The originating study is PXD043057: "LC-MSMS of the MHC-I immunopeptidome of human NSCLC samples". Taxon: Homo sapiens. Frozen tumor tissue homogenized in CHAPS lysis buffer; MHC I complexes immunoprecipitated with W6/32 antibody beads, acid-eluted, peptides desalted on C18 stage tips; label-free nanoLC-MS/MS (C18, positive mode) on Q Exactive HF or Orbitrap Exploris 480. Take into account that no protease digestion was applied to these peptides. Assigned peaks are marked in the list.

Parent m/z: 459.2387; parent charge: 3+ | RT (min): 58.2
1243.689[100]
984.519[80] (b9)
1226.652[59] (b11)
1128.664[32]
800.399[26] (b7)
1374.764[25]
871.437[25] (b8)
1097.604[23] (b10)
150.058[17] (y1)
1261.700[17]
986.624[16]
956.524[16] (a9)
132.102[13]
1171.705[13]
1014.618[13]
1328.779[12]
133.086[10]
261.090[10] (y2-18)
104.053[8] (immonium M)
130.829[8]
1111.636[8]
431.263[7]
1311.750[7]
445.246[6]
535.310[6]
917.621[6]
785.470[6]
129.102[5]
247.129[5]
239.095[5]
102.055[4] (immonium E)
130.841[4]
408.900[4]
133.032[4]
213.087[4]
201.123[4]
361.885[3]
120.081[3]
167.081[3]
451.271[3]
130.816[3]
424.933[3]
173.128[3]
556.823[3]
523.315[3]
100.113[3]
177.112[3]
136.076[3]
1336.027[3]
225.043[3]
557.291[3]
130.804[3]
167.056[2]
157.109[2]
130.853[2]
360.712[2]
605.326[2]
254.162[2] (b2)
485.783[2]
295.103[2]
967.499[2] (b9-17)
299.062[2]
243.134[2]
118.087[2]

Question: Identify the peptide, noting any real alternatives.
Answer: {"RPRSSTDALIEM": 0.99}